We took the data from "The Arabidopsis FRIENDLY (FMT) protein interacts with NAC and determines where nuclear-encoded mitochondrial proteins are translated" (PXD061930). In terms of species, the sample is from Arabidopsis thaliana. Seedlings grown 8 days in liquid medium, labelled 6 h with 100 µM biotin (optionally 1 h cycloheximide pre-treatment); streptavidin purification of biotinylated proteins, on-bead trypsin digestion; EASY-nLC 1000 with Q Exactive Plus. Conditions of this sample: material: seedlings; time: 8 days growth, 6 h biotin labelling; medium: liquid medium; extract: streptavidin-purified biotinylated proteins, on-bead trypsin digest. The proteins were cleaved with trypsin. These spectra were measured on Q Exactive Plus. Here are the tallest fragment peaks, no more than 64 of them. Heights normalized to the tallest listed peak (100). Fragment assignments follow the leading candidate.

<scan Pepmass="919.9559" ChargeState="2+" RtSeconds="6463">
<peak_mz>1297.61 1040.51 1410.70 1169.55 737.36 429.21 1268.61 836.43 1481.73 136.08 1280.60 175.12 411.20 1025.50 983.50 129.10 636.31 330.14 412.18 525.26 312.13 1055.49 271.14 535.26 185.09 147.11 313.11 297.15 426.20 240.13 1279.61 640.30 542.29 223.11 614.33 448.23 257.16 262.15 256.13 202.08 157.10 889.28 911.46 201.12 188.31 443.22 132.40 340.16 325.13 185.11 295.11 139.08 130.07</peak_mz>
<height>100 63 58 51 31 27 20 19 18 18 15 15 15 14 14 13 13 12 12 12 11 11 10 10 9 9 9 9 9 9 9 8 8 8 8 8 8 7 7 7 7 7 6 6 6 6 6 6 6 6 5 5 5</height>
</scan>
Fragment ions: [(175.12, "y1 +R"), (262.15, "y2 +S"), (448.23, "y3 +W"), (535.26, "y4 +S"), (636.31, "y5 +T"), (737.36, "y6 +T"), (836.43, "y7 +V"), (983.50, "y8 +F"), (1040.51, "y9 +G"), (1169.55, "y10 +E"), (1297.61, "y11 +Q"), (1410.70, "y12 +I"), (1481.73, "y13 +A"), (157.10, "b2 +VG"), (271.14, "b3 +N"), (429.21, "b5 +SA"), (542.29, "b6 +I"), (1279.61, "y11-H2O"), (1280.60, "y11-NH3"), (640.30, "y11-H2O^2"), (340.16, "b4-H2O"), (411.20, "b5-H2O"), (412.18, "b5-NH3"), (525.26, "b6-NH3"), (129.10, "a2"), (201.12, "internal-VT"), (202.08, "internal-NS"), (330.14, "internal-GNSA")]
Candidate peptides:
* VGNSAIQEGFVTTSWSR, 99%
Theoretical neutral mass: 1837.8959 Da
Error: +0.7 ppm
Bonds covered: 15 of 16
Precursor neutral mass: 1837.897 Da
Order taken from the database: V1-G2